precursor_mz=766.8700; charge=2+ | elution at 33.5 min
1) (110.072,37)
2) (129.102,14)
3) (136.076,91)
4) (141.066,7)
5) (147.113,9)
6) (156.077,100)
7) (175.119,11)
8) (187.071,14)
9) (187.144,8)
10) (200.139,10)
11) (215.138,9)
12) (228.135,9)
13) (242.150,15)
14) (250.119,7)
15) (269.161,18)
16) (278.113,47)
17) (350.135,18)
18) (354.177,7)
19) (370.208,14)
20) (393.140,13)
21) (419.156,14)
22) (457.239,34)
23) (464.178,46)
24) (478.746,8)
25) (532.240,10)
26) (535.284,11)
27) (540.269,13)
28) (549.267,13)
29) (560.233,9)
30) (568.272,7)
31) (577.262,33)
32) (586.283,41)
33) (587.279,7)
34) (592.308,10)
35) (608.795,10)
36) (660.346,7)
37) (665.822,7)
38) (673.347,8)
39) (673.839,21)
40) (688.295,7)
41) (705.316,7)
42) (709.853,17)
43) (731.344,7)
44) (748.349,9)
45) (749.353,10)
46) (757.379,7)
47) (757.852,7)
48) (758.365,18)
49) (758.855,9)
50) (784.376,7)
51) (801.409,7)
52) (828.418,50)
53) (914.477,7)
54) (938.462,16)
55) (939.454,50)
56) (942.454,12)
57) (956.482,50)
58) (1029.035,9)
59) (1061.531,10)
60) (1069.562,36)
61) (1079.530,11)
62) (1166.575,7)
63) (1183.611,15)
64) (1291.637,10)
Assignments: 110.072: imm(H) | 136.076: imm(Y) | 156.077: y1 | 187.071: b2 | 187.144: TL-28 internal | 200.139: NI-28 internal | 215.138: TL internal | 228.135: NI internal | 242.150: IQ internal | 250.119: YN-28 internal | 269.161: y2 | 278.113: YN internal | 350.135: b3 | 370.208: y3 | 393.140: DYN internal | 457.239: y4 | 464.178: b4 | 478.746: y7^2 | 535.284: y8^2 | 549.267: a5 | 560.233: b5-17 | 568.272: y5-18 | 577.262: b5 | 586.283: y5 | 587.279: QK(gg)ES internal | 592.308: y9^2 | 673.839: y10^2 | 688.295: b6-17 | 705.316: b6 | 731.344: y11^2 | 758.365: p-17^2 | 828.418: y6 | 938.462: y7-18 | 939.454: y7-17 | 956.482: y7 | 1069.562: y8 | 1166.575: y9-17 | 1183.611: y9
Likeliest peptide: ADYNIQK(gg)ESTLH [0.99]
Calculated mass: 1531.7267 Da; Matched intensity: 79%; Cleavages seen: 11 of 11; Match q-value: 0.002; Precursor neutral mass: 1531.725 Da; Specificity: one end was not made by the enzyme; Order not fixed by the main ion series: none

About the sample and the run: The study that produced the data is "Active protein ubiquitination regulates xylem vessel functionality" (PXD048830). The sample was sourced from Arabidopsis thaliana. Conditions of this sample: material: seedling; treatment: dexamethasone (DEX); dose: 10 uM; time: 6 h; medium: Murashige and Skoog medium; extract: ubiquitin remnant (K-ε-GG) peptide immunoprecipitation. Protease for the digest: trypsin. Instrument: Q Exactive Plus; fragmentation: HCD.